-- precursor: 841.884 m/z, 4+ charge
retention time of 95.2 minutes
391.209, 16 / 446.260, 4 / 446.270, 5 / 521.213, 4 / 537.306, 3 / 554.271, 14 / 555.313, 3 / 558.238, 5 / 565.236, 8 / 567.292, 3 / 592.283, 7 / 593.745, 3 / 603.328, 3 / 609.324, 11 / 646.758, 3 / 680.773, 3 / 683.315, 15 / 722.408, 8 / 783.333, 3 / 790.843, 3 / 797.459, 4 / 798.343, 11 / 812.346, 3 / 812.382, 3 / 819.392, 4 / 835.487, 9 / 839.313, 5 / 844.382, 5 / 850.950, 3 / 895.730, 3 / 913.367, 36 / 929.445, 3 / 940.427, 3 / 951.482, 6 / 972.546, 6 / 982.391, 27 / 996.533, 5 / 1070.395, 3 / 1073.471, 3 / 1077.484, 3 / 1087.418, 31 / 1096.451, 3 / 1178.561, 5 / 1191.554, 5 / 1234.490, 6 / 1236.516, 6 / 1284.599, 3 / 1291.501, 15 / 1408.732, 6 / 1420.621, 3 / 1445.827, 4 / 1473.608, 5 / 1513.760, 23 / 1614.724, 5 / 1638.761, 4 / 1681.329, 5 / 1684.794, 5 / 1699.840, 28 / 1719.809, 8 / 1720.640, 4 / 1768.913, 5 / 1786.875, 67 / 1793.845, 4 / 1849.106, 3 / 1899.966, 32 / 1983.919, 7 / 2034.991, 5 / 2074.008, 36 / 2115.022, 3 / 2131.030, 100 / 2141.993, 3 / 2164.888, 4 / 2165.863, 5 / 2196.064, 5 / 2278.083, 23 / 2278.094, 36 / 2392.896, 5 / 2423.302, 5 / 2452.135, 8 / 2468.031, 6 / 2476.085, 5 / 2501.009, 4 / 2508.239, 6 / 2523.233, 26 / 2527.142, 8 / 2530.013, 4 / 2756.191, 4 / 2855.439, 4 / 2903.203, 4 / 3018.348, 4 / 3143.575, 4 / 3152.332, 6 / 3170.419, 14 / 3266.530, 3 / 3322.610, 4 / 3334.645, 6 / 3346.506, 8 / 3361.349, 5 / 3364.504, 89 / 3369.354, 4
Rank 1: HGPVYEDDC[+71.0371]FGC[+71.0371]LSWSHSETHLLYVAEK, probability 99%
Mods: propionamide on C9 and propionamide on C12; Molecular formula: C150H214N38O47S2; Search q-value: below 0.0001; From protein: Acylamino-acid-releasing enzyme (APEH, P13798); Observed mass: 3363.507 Da
Annotation: 391.209 = b4+ | 446.260 = y4+ | 537.306 = y9++ | 554.271 = b5+ | 567.292 = y14+++ | 609.324 = y5+ | 683.315 = b6+ | 722.408 = y6+ | 798.343 = b7+ | 835.487 = y7+ | 913.367 = b8+ | 972.546 = y8+ | 1073.471 = b27+++ | 1087.418 = b9+ | 1234.490 = b10+ | 1291.501 = b11+ | 1408.732 = y12-H2O+ | 1513.760 = y13+ | 1699.840 = y14+ | 1786.875 = y15+ | 1899.966 = y16+ | 2074.008 = y17+ | 2131.030 = y18+ | 2278.094 = y19+ | 2452.135 = y20+ | 2530.013 = b21+ | 2756.191 = b23+ | 3018.348 = b25+ | 3170.419 = y26+ | 3364.504 = precursor+

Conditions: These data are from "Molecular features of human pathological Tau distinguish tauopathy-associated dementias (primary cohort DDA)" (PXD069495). Sample organism: Homo sapiens. Digestion was done with trypsin. Tandem mass spectra were obtained on timsTOF Pro.